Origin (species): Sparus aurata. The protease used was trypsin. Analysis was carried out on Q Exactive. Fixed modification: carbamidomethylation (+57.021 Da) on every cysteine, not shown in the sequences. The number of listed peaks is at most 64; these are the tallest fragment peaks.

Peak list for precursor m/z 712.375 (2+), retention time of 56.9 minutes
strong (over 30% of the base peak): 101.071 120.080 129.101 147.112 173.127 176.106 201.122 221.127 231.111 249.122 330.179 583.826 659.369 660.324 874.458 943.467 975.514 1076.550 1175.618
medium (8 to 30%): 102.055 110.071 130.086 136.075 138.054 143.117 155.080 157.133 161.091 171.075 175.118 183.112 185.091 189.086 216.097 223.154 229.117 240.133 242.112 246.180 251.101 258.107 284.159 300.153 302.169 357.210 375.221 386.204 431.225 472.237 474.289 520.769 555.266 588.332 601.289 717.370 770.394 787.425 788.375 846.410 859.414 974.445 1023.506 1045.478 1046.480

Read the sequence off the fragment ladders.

The precursor ion (m/z 712.375, charge 2+) has a neutral mass of 1422.735 Da.

y series, reading in from the C-terminus, initial value water plus a proton (19.018):
y1 147.112: +128.094 = K
y2 246.180: +99.068 = V
y3 375.221: +129.041 = E
y4 474.289: +99.068 = V
y5 588.332: +114.043 = N
y6 659.369: +71.037 = A
y7 787.425: +128.056 = Q
y8 874.458: +87.033 = S
y10 1076.550: +202.092 = a gap that may be A + M, or T + T (this step gives no order)
y11 1175.618: +99.068 = V
Final y -> MH+: 248.12 = a gap that may be F + T (this step gives no order)

That gives [248.12 Da]V[202.092 Da]SQANVEVK; these steps do not settle the rest.

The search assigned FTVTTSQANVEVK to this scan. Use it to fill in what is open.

- FT: calculated 248.116, observed 248.12
- TT: calculated 202.095, observed 202.092
The whole peptide comes to 1422.735 Da, against 1422.735 measured.

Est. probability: 99%
Fragment ions:
| m/z | ion |
|---|---|
| 101.07 | Imm-Q |
| 102.06 | Imm-E |
| 120.08 | Imm-F |
| 129.10 | y1-18 |
| 130.09 | y1-17 |
| 147.11 | y1 |
| 161.09 | int. TS-28 |
| 171.08 | int. TS-18 |
| 173.13 | int. TV-28 |
| 183.11 | int. TV-18 |
| 189.09 | int. TS |
| 201.12 | int. TV |
| 216.10 | int. SQ |
| 221.13 | a2 |
| 229.12 | int. VE |
| 231.11 | b2-18 |
| 246.18 | y2 |
| 249.12 | b2 |
| 284.16 | int. TVT-18 |
| 302.17 | int. TVT |
| 330.18 | b3-18 |
| 357.21 | y3-18 |
| 375.22 | y3 |
| 431.23 | b4-18 |
| 474.29 | y4 |
| 588.33 | y5 |
| 659.37 | y6 |
| 770.39 | y7-17 |
| 787.43 | y7 |
| 874.46 | y8 |
| 1076.55 | y10 |
| 1175.62 | y11 |